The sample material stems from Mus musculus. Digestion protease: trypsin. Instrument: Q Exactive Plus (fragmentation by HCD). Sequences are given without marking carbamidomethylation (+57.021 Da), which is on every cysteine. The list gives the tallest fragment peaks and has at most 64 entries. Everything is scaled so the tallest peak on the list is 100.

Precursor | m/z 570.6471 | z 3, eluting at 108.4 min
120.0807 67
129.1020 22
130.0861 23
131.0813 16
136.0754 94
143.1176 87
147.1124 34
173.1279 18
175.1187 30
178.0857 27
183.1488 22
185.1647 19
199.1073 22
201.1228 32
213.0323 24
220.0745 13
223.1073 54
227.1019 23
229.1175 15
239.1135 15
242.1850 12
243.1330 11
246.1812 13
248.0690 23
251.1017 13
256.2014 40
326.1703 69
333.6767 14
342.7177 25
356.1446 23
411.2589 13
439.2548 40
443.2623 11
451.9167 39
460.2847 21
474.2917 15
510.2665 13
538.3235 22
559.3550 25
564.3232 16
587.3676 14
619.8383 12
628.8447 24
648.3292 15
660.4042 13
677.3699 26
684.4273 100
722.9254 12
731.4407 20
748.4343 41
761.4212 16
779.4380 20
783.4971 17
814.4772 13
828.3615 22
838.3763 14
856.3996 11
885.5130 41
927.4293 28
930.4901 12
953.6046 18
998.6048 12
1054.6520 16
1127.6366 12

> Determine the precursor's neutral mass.
Computed: 1708.919 Da. Method: (m/z − 1.00728) × 3.

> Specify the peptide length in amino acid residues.
The peptide is 16 residues long.

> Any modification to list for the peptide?
No, none.

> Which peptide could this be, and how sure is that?
SCGLTHTAVVPLDLVK (99%)

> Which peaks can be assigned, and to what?
147.11 y1, 246.18 y2, 474.29 y4, 587.37 y5, 684.43 y6, 342.72 y6++, 783.50 y7, 953.60 y9, 1054.65 y10, 248.07 b2, 828.36 b8, 927.43 b9, 129.10 y1-H2O, 130.09 y1-NH3, 722.93 y14-H2O++, 220.07 a2, 326.17 internal PLD, 439.25 internal PLDL, 538.32 internal PLDLV

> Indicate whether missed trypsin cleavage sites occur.
None.

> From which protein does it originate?
Solute carrier family 25 member 3 (Slc25a3, Q8VEM8), residues 70 to 85.